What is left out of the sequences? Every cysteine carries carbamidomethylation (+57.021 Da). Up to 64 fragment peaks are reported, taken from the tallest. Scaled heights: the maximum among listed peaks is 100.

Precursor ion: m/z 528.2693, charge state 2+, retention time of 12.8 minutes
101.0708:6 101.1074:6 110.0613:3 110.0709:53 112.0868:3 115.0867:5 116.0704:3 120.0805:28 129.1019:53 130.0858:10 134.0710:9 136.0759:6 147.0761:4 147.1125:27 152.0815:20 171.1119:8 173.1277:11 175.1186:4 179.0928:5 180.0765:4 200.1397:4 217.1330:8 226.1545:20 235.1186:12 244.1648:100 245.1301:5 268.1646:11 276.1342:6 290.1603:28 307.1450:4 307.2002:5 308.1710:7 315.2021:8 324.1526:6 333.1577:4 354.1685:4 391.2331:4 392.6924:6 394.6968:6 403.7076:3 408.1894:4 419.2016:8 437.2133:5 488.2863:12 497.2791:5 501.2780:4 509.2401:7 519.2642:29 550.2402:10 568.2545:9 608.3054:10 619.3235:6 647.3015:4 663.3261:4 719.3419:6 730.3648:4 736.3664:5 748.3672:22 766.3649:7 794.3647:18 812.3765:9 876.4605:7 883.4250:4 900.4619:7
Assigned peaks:
mz,ion
147.11,y1+ +K
244.16,y2+ +P
391.23,y3+ +F
488.29,y4+ +P
619.32,y5+ +M
748.37,y6+ +E
876.46,y7+ +K
180.08,b1+ +(ac)-H
308.17,b2+ +K
437.21,b3+ +E
568.25,b4+ +M
333.16,b5++ +P
812.38,b6+ +F
129.10,y1-H2O+
130.09,y1-NH3+
226.15,y2-H2O+
730.36,y6-H2O+
290.16,b2-H2O+
419.20,b3-H2O+
550.24,b4-H2O+
647.30,b5-H2O+
324.15,b5-H2O++
794.36,b6-H2O+
152.08,a1+
519.26,precursor-H2O++
217.13,internal PF-CO
245.13,internal PF
101.11,Imm-K
110.07,Imm-H
120.08,Imm-F
Best match: (ac)-HKEMPFPK
Est. probability: 90%
Modifications: acetylation on the N-terminus
Species: Bos taurus

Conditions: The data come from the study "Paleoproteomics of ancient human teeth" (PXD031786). Sample origin: Homo sapiens. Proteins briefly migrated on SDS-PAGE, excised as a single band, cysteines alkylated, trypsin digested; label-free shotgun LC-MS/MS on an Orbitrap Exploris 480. enzyme=trypsin. Spectra were acquired on Orbitrap Exploris 480.